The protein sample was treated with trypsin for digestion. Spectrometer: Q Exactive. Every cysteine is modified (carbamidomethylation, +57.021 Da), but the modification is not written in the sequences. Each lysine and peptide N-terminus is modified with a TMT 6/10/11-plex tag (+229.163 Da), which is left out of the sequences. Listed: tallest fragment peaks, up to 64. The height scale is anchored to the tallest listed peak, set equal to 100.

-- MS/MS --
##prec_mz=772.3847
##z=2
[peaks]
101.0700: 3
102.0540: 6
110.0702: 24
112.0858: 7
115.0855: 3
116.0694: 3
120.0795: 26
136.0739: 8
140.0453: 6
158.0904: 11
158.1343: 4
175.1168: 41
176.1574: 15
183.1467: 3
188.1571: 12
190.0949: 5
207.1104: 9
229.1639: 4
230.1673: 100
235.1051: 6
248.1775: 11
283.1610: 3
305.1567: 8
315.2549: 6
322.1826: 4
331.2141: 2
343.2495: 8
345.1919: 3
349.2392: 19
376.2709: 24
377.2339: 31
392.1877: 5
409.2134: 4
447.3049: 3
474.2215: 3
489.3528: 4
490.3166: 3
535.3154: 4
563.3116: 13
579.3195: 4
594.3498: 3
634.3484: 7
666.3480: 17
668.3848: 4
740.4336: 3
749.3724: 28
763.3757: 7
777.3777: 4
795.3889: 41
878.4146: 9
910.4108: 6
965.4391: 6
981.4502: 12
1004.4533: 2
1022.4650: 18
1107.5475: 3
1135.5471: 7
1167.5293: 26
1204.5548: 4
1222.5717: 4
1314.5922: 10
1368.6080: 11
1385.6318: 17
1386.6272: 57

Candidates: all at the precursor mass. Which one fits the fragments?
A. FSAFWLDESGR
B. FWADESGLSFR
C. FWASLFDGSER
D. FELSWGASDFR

Choice B (FWADESGLSFR). Matched b and y ions: 4 for A, 18 for B, 7 for C and 6 for D.

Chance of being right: 99%
Matched peaks:
whole tag 230.1673
y1 175.1168
y7 795.3889
b1 377.2339
b4 749.3724
y10 1167.5293
imm. F 120.0795
a1 349.2392
b7 1022.4650
y6 666.3480
b2 563.3116
y9 981.4502
y1-NH3 158.0904
int SF-CO 207.1104
b5 878.4146
y2-NH3 305.1567
imm. R-NH3 112.0858
prec-H2O++ 763.3757
b3 634.3484
b8 1135.5471
y8 910.4108
int SF 235.1051
imm. E 102.0540
b6 965.4391
y3-NH3 392.1877
b9 1222.5717
y2 322.1826
y7-H2O 777.3777
a2 535.3154
y5 579.3195
y3 409.2134
a8 1107.5475
b7-H2O 1004.4533